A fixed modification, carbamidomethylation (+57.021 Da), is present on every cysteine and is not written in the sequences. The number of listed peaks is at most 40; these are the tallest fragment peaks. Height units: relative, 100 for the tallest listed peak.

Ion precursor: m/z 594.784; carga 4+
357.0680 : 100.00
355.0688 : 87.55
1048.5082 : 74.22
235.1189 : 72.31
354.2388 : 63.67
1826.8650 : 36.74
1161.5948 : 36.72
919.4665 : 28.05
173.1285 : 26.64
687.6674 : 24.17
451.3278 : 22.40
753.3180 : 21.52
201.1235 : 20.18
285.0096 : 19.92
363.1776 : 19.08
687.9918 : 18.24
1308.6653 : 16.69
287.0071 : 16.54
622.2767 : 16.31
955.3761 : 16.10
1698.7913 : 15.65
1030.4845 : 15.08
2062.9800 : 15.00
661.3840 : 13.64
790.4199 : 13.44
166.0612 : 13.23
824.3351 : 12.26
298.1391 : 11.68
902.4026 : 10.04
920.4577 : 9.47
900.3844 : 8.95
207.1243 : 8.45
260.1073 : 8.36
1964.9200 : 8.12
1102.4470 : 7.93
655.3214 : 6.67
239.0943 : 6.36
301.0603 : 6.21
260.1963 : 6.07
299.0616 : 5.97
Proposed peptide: ISDPHQMQMFLEEENRMLK
Match confidence: 0.99
Molecular formula: C101H162N28O32S3 | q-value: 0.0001 | From protein: Archaeal thermosome (ths5, A0A060HJE7) | Protein positions: 264-282 | Order not shown by the fragments: I1-S2, M7-M9, N15-M17, L18-K19
What each peak is:
m/z 173.1285: a2
m/z 201.1235: b2
m/z 260.1963: y2
m/z 298.1391: b3-H2O
m/z 363.1776: int PHQ
m/z 622.2767: int PHQMQ
m/z 655.3214: y15^3
m/z 661.3840: y5
m/z 687.6674: y16^3
m/z 753.3180: int PHQMQM
m/z 790.4199: y6
m/z 919.4665: y7
m/z 1030.4845: y8-H2O
m/z 1048.5082: y8
m/z 1161.5948: y9
m/z 1308.6653: y10
m/z 1698.7913: y13
m/z 1826.8650: y14

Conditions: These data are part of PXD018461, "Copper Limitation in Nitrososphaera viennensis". The material is from Nitrososphaera viennensis EN76. Recorded for this sample: strain: EN76; material: cells; treatment: copper limitation (TETA chelator); time: 13 days; extract: TRIzol protein extract. Digestion enzyme: trypsin. The measurements were made on Q Exactive Plus. The software merged each recognised isotope cluster into one peak at charge 1.